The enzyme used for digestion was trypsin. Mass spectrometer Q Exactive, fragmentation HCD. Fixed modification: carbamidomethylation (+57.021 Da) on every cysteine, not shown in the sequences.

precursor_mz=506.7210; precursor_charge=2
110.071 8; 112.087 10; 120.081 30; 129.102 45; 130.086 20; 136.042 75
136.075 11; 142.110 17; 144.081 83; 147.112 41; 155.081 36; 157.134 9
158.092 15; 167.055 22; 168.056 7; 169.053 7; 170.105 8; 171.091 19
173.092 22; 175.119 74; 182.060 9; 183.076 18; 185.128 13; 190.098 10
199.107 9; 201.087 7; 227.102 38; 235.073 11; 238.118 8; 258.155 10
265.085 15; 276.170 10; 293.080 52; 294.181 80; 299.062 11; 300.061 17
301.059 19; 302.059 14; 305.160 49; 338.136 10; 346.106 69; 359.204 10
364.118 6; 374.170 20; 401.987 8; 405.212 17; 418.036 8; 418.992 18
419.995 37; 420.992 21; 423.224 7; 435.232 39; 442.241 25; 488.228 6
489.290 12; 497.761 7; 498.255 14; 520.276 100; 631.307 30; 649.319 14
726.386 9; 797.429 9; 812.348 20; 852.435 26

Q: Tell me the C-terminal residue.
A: The residue is lysine (K).

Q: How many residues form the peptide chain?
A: Residue count: 8.

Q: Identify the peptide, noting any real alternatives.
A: EAM[Dioxidation]EPEFK (highly likely, 90%)

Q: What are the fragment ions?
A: y4 (520.276), y2 (294.181), b3-H2O (346.106), y1-H2O (129.102), y1 (147.112), y5-H2O (631.307), imm. F (120.081), a2 (173.092), y6 (812.348), PEF internal (374.170), y1-NH3 (130.086), b2-H2O (183.076), y3-H2O (405.212), y5 (649.319), y2-H2O (276.170), y3 (423.224), b2 (201.087), b3 (364.118)

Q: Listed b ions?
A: b2 and b3.

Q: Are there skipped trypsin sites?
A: No missed cleavages.

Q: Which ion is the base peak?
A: m/z 520.276 corresponds to y4, i.e. the last 4 residues (PEFK), charge 1+.